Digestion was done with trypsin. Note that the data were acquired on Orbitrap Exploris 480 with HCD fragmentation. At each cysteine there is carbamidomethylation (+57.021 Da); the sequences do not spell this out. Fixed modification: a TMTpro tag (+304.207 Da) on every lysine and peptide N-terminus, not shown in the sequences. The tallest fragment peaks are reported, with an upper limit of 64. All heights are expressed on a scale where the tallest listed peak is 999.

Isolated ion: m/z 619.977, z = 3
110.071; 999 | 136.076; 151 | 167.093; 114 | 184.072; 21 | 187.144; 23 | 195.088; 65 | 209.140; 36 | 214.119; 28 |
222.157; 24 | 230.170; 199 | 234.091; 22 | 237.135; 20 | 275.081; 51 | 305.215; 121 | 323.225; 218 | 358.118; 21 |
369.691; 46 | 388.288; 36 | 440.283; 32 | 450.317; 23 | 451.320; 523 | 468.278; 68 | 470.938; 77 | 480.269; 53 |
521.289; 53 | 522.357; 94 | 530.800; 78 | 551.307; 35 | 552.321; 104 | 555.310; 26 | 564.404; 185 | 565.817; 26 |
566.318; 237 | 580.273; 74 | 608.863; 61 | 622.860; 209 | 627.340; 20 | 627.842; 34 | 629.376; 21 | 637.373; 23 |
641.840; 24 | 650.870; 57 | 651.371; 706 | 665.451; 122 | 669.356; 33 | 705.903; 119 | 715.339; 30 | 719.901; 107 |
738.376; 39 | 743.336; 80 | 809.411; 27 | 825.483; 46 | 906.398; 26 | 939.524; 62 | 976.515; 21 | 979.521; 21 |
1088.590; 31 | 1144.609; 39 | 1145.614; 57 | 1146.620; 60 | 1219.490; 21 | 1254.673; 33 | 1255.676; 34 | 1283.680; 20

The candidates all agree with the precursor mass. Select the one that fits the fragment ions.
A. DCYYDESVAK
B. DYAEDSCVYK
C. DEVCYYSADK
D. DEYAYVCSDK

Select A (DCYYDESVAK).

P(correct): 98%
Ion assignments:
136.076,immonium Y
305.215,cleaved tag
451.320,y1
522.357,y2
580.273,b2
715.339,a3
743.336,b3
906.398,b4
1219.490,b7-H2O